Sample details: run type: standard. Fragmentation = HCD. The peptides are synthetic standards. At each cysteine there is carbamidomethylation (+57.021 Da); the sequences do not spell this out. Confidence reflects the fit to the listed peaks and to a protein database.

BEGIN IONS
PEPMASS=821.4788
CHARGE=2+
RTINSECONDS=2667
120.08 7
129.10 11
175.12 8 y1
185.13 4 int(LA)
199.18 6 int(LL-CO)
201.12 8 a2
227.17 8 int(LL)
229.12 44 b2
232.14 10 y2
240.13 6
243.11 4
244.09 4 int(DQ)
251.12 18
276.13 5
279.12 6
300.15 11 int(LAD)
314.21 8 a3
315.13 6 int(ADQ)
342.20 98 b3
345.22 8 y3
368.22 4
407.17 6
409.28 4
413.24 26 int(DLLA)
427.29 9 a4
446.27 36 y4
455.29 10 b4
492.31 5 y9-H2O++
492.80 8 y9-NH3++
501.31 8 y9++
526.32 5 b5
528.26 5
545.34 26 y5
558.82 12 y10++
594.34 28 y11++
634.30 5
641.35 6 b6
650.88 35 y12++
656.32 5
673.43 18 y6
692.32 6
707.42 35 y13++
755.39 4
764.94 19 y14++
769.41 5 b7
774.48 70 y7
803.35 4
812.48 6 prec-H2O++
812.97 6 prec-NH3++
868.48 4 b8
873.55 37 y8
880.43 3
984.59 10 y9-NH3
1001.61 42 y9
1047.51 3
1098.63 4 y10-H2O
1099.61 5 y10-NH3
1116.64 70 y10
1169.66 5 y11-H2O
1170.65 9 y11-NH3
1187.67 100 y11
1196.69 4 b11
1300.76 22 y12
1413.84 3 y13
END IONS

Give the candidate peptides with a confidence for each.
IDLLADQVTKVTLGR
Chance of being right: 0.99
Alternatives: n/a

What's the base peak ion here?
Peak m/z 1187.67 -> y11: the last 11 residues (ADQVTKVTLGR), charge 1+.

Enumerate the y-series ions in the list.
y1, y2, y3, y4, y5, y6, y7, y8, y9, y10, y11, y12, y13 and y14.

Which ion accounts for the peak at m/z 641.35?
Assignment for m/z 641.35: b6, i.e. the first 6 residues (IDLLAD), charge 1+.

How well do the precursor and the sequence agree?
Expected m/z 821.4803; deviation -1.9 ppm.